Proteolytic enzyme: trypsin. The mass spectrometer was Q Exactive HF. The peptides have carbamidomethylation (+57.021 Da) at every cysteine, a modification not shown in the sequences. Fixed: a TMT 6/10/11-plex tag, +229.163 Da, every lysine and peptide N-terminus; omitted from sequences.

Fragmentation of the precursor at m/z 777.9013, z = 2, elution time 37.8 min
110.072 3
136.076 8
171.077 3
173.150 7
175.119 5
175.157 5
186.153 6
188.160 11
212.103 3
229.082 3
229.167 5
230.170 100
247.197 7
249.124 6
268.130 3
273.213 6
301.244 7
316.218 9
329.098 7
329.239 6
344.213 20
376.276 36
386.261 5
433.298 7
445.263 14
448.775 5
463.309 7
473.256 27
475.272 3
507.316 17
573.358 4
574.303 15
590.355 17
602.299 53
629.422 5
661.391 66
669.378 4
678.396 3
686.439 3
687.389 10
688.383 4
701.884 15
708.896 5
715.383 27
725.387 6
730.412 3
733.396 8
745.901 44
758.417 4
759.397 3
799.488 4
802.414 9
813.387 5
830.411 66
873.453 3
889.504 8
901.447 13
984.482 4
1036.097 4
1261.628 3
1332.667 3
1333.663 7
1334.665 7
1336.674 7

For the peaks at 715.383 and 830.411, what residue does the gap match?
Peak-to-peak difference 115.028; matches aspartate (D), residue mass 115.027.

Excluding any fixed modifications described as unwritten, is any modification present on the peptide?
Yes, it bears oxidation on M7.

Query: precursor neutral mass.
In daltons, 1553.788, from (m/z − 1.00728) × 2.

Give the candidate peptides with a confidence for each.
#1 NEELDAM(+15.99)MK (99%)

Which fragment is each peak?
| m/z | ion |
|---|---|
| 230.170 | whole tag |
| 316.218 | a1 |
| 344.213 | b1 |
| 376.276 | y1 |
| 445.263 | a2 |
| 473.256 | b2 |
| 507.316 | y2 |
| 574.303 | a3 |
| 590.355 | y3-CH4SO |
| 602.299 | b3 |
| 661.391 | y4-CH4SO |
| 687.389 | a4 |
| 715.383 | b4 |
| 725.387 | y4 |
| 745.901 | p-CH4SO(2+) |
| 802.414 | a5 |
| 813.387 | b5-NH3 |
| 830.411 | b5 |
| 873.453 | a6 |
| 889.504 | y6-CH4SO |
| 901.447 | b6 |
| 984.482 | b7-CH4SO |

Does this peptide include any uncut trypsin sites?
Zero missed sites.